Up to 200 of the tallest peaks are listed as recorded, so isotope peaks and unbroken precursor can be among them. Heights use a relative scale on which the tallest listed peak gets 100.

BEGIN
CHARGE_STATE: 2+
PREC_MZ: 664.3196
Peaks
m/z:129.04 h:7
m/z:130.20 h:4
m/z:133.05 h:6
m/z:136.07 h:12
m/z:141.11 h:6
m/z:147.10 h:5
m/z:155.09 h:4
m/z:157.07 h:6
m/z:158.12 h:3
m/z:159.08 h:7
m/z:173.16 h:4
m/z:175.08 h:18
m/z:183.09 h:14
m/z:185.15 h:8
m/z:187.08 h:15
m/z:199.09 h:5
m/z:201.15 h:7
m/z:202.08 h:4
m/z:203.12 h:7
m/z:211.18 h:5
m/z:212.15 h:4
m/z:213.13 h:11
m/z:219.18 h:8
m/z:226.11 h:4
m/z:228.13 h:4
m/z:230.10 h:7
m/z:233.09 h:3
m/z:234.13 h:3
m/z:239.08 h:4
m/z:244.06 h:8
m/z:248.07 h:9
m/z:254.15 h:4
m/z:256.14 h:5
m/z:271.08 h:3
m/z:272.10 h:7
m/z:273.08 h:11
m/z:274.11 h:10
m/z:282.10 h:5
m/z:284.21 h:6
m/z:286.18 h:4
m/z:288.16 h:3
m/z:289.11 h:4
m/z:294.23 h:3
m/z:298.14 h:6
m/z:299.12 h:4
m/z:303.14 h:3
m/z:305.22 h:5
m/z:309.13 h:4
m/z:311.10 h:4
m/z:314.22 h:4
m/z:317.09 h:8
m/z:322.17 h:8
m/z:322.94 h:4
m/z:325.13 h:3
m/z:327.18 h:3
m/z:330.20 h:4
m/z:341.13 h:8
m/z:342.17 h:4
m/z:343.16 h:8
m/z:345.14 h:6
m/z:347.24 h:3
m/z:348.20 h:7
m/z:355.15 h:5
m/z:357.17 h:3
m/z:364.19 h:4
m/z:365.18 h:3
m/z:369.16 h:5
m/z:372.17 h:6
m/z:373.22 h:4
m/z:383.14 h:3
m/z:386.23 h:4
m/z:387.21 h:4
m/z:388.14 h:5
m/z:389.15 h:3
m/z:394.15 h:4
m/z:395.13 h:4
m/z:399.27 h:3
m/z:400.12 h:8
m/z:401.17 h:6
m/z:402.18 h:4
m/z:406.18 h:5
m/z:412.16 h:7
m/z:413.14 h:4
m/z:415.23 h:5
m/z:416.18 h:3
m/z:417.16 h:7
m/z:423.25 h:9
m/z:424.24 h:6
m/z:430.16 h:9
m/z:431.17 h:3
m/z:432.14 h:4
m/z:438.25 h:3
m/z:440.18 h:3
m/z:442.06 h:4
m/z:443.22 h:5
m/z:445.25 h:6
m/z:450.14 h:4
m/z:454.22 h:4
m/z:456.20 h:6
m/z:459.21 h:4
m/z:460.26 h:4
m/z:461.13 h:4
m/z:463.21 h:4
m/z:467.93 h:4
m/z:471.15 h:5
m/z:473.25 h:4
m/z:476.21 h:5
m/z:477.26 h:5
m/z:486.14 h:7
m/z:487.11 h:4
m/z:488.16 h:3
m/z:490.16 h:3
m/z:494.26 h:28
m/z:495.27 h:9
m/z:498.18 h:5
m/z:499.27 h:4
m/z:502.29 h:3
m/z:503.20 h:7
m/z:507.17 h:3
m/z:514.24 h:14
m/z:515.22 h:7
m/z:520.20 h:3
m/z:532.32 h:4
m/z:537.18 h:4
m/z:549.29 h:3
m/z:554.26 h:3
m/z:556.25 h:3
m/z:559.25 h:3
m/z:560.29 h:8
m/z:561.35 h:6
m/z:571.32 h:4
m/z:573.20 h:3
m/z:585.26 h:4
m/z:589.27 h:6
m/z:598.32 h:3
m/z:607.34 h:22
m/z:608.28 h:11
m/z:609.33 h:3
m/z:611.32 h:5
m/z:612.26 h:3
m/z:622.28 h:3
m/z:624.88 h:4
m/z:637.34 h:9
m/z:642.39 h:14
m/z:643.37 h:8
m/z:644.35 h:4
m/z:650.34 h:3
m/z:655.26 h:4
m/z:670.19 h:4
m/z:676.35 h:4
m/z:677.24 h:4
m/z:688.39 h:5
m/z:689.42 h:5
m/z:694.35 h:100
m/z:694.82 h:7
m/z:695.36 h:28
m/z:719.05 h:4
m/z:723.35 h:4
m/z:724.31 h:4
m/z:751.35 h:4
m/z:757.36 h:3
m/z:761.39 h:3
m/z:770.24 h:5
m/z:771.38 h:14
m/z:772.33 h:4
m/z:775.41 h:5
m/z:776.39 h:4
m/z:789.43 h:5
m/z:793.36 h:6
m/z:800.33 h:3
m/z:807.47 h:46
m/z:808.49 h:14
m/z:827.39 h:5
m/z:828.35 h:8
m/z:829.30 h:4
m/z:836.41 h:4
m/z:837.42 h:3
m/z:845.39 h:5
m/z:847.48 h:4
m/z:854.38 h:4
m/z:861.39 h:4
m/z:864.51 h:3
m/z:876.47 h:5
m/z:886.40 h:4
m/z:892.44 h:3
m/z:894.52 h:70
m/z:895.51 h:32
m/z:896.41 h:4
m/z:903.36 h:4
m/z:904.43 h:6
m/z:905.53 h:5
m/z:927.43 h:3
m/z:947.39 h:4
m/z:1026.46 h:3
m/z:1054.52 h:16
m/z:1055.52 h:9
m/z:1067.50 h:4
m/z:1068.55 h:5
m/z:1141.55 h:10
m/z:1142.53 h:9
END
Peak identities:
ion	m/z
a2	159.08
y1	175.08
b2	187.08
b3	274.11
y2	322.17
y3	423.25
y4	494.26
y4 isotope	495.27
y5	607.34
y5 isotope	608.28
y6-H2O	676.35
y6	694.35
y7-H2O	789.43
y7	807.47
y7 isotope	808.49
y8-H2O	876.47
y8	894.52
y8 isotope	895.51
y9	1054.52
y9 isotope	1055.52
y10	1141.55
y10 isotope	1142.53
Rank 1: ADSC(+57.02)SISIATFR
Assignment confidence: confident
PTMs: carbamidomethylation on C4
Molecular formula: C55H90N16O20S
Calculated mass: 1326.6238 Da
Precursor error: +0.6 ppm
Share of listed intensity explained: 33%
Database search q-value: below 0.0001
Source protein: Geranylgeranyl reductase (Tery_3777, Q10Y50)
Precursor neutral mass: 1326.625 Da
Residues the ladder does not order: A1-D2

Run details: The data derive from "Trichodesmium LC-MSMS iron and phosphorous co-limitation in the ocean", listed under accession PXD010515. Material from Trichodesmium erythraeum IMS101 was analysed. The sample: strain: IMS101. The sample was digested using trypsin. Tandem mass spectra were obtained on Orbitrap Fusion. Fragments were measured at unit resolution, so match them within 0.5 m/z.